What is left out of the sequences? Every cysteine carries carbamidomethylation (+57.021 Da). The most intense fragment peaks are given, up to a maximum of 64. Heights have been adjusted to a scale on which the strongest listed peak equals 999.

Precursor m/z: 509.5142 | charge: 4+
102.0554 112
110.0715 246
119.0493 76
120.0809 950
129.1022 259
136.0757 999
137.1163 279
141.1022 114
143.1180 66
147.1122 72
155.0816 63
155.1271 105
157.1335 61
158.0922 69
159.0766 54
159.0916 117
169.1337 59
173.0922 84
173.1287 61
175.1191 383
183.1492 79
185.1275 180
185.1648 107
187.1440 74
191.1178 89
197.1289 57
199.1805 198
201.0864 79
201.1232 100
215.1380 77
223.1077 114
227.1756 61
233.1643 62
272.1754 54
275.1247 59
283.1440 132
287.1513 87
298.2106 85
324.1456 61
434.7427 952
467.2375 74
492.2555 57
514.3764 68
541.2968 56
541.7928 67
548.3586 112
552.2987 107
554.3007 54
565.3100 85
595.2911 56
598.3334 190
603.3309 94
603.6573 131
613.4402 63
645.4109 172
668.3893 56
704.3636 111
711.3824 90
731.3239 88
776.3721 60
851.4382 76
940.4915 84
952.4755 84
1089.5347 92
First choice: YFRM(+15.99)PELVDFRQYVR
Confidence: near certain
Modified residues: oxidation on M4
Molecular formula: C94H139N25O24S
Calculated monoisotopic mass: 2034.0146 Da
Matched intensity: 47%
Protein: Long-chain-fatty-acid--CoA ligase 1 (ACSL1, P33121)
Position in protein: 9-23
Species: Homo sapiens
Measured neutral mass: 2034.028 Da
Residues whose order the peaks leave open: Y1-R3, P5-E6, F10-R11, Q12-V14
Ions assigned: y1+ 175.1191; y4+ 565.3100; y6++ 434.7427; y7++ 492.2555; y8++ 541.7928; y9++ 598.3334; y11++ 711.3824; b3+ 467.2375; y1-NH3+ 158.0922; b6-CH4SO+ 776.3721; a2+ 283.1440; imm. E 102.0554; imm. F 120.0809; imm. Y 136.0757

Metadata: Taxonomy: Homo sapiens. Conditions of this sample: material: breast tumour tissue (FFPE) spiked with super-SILAC mix. Protein cleavage by trypsin. Which fragmentation method? HCD.